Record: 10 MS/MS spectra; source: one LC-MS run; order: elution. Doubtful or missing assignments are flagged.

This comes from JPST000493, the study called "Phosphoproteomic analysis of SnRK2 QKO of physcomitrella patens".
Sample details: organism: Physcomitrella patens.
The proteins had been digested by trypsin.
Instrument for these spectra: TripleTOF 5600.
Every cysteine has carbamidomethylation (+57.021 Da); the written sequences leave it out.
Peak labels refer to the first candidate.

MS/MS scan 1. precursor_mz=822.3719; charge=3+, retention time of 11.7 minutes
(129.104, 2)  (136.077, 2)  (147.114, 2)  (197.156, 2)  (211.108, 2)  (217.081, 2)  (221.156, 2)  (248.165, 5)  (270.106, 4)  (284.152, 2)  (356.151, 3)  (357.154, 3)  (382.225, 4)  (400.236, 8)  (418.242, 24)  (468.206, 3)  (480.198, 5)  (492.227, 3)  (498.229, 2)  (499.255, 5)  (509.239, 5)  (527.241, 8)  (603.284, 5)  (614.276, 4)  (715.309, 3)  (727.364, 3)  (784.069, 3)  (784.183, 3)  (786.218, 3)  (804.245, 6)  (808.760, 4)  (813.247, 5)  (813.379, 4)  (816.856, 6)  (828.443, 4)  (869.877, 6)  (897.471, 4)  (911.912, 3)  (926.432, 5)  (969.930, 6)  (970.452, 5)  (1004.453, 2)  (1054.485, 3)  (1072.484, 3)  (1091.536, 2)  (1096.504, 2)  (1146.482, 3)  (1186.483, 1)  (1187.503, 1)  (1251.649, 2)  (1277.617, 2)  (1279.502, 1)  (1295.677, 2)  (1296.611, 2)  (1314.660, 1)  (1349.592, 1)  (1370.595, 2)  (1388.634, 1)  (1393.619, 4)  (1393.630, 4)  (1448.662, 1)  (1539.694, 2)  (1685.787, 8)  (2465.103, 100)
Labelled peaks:
ion	m/z
y1 +K	147.114
y2 +T	248.165
y7	828.443
y8 2+ +S[Phospho]	498.229
y9 +T	1096.504
y12 +PAE	1393.630
y15 2+ +TDE	869.877
y16 2+ +L	926.432
y17 2+ +S	969.930
b6	527.241
b7 +S	614.276
b8 +L	727.364
b11 +TDE	1072.484
y1-H2O	129.104
y8-H3PO4	897.471
b6-H2O	509.239
b11-H2O	1054.485
b16-H3PO4	1539.694
a6	499.255
parent	2465.103
Top hit: SPGDGLSLTDEPAETS[Phospho]PKPEETK
Chance of being right: 90%
Order taken from the database: S1-L6, T9-E11, P12-E14, P17-E21

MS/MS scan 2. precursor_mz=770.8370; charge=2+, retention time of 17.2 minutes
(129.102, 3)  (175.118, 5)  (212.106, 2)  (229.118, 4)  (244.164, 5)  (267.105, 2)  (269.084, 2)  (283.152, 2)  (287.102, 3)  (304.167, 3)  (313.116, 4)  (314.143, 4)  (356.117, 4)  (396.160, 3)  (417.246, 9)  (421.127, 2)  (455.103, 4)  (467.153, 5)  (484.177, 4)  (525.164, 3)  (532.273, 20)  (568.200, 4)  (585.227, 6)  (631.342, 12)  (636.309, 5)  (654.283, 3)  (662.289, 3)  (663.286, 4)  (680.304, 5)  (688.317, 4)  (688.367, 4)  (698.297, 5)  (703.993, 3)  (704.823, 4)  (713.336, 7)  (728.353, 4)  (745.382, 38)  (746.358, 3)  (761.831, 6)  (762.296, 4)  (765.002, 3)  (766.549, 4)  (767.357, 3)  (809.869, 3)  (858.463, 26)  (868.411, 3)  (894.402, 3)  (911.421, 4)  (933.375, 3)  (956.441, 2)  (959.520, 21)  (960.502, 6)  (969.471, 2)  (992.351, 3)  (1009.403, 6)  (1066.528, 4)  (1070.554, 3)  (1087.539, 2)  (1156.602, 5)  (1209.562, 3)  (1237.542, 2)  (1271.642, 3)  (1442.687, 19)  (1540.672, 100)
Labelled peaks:
ion	m/z
y1 +R	175.118
y2 +E	304.167
y3 +L	417.246
y4 +D	532.273
y5 +V	631.342
y6 +N	745.382
y7 +L	858.463
y8 +T	959.520
b3 +GND	287.102
b9	1009.403
y6-NH3	728.353
y9-NH3	1070.554
y10-H3PO4	1156.602
y10-NH3	1237.542
y11-H3PO4	1271.642
y11-H3PO4 2+	636.309
b3-H2O	269.084
b4-H3PO4	356.117
b5-H3PO4	484.177
b6-H3PO4	585.227
b7-H3PO4	698.297
b9-H3PO4	911.421
parent-H2O 2+	761.831
parent	1540.672
internal DL	229.118
Top hit: GNDS[Phospho]QTLNVDLER
Chance of being right: 99%
Order taken from the database: G1-D3, S4-Q5

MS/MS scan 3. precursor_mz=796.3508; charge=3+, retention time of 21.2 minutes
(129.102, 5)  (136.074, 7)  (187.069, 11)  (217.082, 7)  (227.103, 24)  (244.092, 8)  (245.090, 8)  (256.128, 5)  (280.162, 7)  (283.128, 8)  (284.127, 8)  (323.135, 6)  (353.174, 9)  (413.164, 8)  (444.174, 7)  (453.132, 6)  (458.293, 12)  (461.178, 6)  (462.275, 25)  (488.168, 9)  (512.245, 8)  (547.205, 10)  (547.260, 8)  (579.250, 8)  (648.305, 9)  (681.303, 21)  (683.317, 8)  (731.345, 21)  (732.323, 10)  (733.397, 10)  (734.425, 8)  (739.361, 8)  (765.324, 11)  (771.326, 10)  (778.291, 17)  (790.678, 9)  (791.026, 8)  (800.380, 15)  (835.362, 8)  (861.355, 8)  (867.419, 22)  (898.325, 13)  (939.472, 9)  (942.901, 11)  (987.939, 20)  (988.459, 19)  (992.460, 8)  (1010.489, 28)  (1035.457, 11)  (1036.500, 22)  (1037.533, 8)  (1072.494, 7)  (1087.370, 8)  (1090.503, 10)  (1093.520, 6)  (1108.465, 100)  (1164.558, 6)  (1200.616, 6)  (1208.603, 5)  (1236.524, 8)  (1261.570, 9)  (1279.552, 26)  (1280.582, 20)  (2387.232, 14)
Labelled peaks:
ion	m/z
y7	731.345
y8 +S[Phospho]	898.325
y10 +PL	1108.465
y12 +GA	1236.524
y20 2+	987.939
b2 +AD	187.069
b3 +P	284.127
b4 +E	413.164
b11	1036.500
y1-H2O	129.102
y10-H3PO4	1010.489
b14-H2O	1261.570
a3	256.128
parent-NH3 3+	790.678
internal ADG	244.092
Top hit: ADPEPPSASIADGAPLS[Phospho]PSNGDNK
Chance of being right: 65%
Other possibilities: ADPEPPSASIADGAPLSPS[Phospho]NGDNK (25%)
The site of the modification is ambiguous.

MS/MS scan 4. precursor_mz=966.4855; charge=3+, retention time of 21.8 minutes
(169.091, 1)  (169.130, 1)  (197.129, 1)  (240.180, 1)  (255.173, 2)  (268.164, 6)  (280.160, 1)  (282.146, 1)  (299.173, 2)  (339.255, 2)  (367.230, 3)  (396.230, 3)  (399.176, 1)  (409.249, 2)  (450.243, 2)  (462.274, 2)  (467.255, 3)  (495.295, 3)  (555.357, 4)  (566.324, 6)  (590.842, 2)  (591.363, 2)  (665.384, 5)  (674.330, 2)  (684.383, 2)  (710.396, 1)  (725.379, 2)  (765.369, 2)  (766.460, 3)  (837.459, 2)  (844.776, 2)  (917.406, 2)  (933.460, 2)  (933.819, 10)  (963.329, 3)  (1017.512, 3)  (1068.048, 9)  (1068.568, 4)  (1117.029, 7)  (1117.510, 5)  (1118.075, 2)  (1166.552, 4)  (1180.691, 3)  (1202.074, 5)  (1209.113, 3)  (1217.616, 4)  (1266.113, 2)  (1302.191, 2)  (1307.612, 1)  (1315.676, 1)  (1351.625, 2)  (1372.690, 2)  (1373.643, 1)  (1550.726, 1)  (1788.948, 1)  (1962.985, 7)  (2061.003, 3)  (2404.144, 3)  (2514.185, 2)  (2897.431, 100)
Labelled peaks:
ion	m/z
y5	555.357
y10	1180.691
y10 2+	590.842
y11 2+ +S[Phospho]	674.330
y18	2061.003
y20 2+ +TA	1117.029
y21 2+ +V	1166.552
y22 2+ +A	1202.074
y23 2+ +Q	1266.113
b2 +VP	197.129
b3 +A	268.164
b4 +V	367.230
b5 +Q	495.295
b6 +A	566.324
b8 +VT	766.460
y13-H2O 2+	765.369
y17-H3PO4 2+	933.460
y18-H3PO4	1962.985
y19-H3PO4 2+	1017.512
y20-H3PO4 2+	1068.048
y23-NH3	2514.185
y25-H3PO4 2+	1302.191
parent-H3PO4 3+	933.819
parent	2897.431
internal AVQ	299.173
Top hit: VPAVQAVTAPTAEDEAS[Phospho]PRKDEAPVIR
Chance of being right: 85%
Order taken from the database: V1-P2, P10-A16, P18-E22, A23-R27

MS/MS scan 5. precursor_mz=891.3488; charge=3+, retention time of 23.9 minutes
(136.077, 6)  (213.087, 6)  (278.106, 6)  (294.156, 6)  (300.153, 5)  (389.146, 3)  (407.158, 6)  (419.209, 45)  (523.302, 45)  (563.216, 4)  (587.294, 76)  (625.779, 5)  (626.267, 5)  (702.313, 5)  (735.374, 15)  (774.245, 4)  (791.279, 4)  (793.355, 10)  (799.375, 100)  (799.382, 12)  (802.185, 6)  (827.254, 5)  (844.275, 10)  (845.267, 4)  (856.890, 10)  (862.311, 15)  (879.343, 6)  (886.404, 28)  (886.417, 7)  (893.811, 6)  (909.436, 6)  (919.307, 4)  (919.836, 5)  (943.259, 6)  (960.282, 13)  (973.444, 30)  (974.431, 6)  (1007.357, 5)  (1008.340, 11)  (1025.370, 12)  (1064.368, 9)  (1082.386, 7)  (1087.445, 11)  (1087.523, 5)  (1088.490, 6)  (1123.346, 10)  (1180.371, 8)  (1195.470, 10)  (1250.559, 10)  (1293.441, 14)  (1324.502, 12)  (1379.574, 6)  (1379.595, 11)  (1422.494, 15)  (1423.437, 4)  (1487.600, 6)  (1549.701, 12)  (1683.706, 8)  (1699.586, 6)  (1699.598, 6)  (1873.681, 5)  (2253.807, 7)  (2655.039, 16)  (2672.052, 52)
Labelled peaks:
ion	m/z
y3 +PM[Oxidation]R	419.209
y5 +PA	587.294
y5 2+	294.156
y6 +D	702.313
y7 +P	799.375
y8 +S	886.404
y9 +S	973.444
y11 +YN	1250.559
y11 2+	625.779
y12 +E	1379.595
y14 +GL	1549.701
y15 2+ +Y	856.890
b9	960.282
b10 +Y	1123.346
b11 +G	1180.371
b12 +L	1293.441
b13 +E	1422.494
b15 +YN	1699.598
b17 +SS	1873.681
b21	2253.807
y5-CH4SO	523.302
b9-H3PO4	862.311
b9-NH3	943.259
b10-H3PO4	1025.370
b11-H3PO4	1082.386
b12-H3PO4	1195.470
b13-H3PO4	1324.502
b14-H3PO4	1487.600
parent	2672.052
internal PD	213.087
internal EYN-H2O	389.146
internal EYN	407.158
imm. Y	136.077
Top hit: S[Phospho]GSNM[Oxidation]NDSAYGLEYNSSPDPAPM[Oxidation]R
Chance of being right: 65%
Other possibilities: SGS[Phospho]NM[Oxidation]NDSAYGLEYNSSPDPAPM[Oxidation]R (20%); SGSNM[Oxidation]NDS[Phospho]AYGLEYNSSPDPAPM[Oxidation]R (10%)
The site of the modification is ambiguous.

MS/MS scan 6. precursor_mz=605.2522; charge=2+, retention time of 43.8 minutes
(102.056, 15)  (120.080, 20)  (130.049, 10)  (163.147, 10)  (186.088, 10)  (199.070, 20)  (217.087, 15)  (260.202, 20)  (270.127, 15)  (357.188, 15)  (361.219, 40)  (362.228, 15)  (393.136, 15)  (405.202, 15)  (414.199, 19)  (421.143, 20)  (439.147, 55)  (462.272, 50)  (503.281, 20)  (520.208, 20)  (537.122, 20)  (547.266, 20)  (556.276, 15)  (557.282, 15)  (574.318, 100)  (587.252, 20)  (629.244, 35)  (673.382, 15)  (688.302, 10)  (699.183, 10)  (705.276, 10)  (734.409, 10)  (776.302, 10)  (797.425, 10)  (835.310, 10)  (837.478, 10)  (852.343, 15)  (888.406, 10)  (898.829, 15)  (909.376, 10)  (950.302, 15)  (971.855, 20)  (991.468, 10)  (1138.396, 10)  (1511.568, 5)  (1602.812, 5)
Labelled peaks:
ion	m/z
y2 +LK	260.202
y4 +NE	503.281
y5 +A	574.318
y6 +V	673.382
b4	537.122
b8	950.302
y5-NH3	557.282
b4-H3PO4	439.147
b8-H3PO4	852.343
parent-H3PO4 2+	556.276
internal EVAN	414.199
imm. E	102.056
Top hit: [Gln->pyro-Glu]-QES[Phospho]EVANELK
Chance of being right: 85%
Order taken from the database: Q1-E4, N7-E8, L9-K10

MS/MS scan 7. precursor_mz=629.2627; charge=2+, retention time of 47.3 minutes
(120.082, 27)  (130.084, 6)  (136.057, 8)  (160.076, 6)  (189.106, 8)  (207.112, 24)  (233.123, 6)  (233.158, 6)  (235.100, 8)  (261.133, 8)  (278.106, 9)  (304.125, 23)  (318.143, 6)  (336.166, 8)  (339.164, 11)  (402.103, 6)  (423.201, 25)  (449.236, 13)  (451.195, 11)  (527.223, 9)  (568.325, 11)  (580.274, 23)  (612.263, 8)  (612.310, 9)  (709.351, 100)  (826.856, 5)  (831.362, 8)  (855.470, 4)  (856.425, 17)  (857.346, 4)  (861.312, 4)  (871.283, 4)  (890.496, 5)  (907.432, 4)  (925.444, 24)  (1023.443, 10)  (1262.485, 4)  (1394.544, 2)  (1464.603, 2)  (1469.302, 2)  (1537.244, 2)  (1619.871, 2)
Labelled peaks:
ion	m/z
y5	449.236
y6 +Y	612.310
y7 +P	709.351
y8 +F	856.425
b3 +SFS[Phospho]	402.103
y1-NH3	130.084
y9-H3PO4	925.444
b3-H3PO4	304.125
b4-H3PO4	451.195
a2	207.112
parent-H3PO4 2+	580.274
internal PYG	318.143
imm. F	120.082
Top hit: SFS[Phospho]FPYGGSTK
Chance of being right: 80%
Other possibilities: S[Phospho]FSFPYGGSTK (20%)
The site of the modification is ambiguous.

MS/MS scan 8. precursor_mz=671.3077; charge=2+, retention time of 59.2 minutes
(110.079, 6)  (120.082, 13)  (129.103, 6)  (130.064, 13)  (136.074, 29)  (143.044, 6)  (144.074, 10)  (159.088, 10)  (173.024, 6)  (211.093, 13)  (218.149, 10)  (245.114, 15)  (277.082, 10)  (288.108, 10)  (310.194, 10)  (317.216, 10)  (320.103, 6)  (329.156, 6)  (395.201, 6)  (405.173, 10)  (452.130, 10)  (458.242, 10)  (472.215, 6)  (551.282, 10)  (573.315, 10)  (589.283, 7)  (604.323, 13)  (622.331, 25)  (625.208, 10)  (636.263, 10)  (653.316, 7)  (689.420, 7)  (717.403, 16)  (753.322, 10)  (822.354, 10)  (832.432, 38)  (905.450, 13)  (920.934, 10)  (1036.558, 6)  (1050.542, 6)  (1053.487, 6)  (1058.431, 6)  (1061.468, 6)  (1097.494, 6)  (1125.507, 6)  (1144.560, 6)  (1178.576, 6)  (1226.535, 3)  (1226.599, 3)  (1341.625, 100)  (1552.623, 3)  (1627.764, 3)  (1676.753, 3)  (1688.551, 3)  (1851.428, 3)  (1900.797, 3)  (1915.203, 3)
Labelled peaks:
ion	m/z
y2 +AK	218.149
y3 +V	317.216
y6 +SEA	604.323
y7 +L	717.403
y8 +D	832.432
b5	625.208
y11-H3PO4	1144.560
b11-H3PO4	1097.494
a2	129.103
parent-H3PO4 2+	622.331
imm. W	159.088
Top hit: VGS[Phospho]WDLSEAVAK
Chance of being right: 99%
Order taken from the database: V1-W4, S7-A9, A11-K12

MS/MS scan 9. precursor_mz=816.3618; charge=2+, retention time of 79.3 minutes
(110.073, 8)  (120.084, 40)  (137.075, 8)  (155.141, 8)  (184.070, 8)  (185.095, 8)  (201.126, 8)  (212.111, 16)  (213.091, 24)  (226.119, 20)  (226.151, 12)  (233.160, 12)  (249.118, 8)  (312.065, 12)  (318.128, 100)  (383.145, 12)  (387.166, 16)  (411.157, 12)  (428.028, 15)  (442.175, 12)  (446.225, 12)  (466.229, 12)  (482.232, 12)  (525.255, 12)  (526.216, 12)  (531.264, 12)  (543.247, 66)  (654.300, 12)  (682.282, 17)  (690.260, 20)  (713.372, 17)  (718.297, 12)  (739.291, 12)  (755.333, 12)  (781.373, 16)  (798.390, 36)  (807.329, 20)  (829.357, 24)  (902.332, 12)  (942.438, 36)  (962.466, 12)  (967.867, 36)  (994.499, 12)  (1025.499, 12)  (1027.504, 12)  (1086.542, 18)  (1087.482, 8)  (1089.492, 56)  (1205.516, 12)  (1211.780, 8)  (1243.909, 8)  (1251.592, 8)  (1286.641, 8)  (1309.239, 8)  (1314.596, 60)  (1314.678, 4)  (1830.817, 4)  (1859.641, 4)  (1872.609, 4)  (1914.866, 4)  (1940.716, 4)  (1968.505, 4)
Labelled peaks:
ion	m/z
y3 +PDS	318.128
y5 +PQ	543.247
y9	1087.482
b6	682.282
b7 +F	829.357
b8 +L	942.438
b9 +M[Oxidation]	1089.492
b11 +PQ	1314.596
y5-NH3	526.216
b13-NH3 2+	755.333
a6	654.300
internal PQ	226.119
internal PAFHFL	713.372
imm. H	110.073
imm. F	120.084
Top hit: DNPAFHFLM[Oxidation]PQPDS
Chance of being right: 90%
Order taken from the database: D1-F5, P10-Q11, P12-S14

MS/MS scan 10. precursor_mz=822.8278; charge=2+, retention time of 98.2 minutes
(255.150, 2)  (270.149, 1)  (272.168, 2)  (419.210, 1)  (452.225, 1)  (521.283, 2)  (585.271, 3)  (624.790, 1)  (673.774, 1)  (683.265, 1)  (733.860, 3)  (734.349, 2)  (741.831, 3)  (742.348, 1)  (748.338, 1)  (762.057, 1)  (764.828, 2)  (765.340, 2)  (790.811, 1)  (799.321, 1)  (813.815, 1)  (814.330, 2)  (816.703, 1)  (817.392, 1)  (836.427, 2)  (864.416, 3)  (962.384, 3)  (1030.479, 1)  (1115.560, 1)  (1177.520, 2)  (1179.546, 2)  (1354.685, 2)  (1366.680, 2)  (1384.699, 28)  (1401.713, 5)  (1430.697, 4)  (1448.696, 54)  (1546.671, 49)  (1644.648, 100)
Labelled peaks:
ion	m/z
y2 +PR	272.168
b7	799.321
b8 +Y	962.384
y5-H3PO4	585.271
y6-H3PO4	748.338
y10-H3PO4	1179.546
y11-H3PO4 2+	673.774
b8-H3PO4	864.416
parent-H2O 2+	813.815
Top hit: SLS[Phospho]SSTRYPS[Phospho]M[Oxidation]PR
Chance of being right: 65%
Other possibilities: S[Phospho]LSSSTRYPS[Phospho]M[Oxidation]PR (10%); SLSS[Phospho]STRYPS[Phospho]M[Oxidation]PR (5%); SLSSS[Phospho]TRYPS[Phospho]M[Oxidation]PR (5%)
The site of the modification is ambiguous.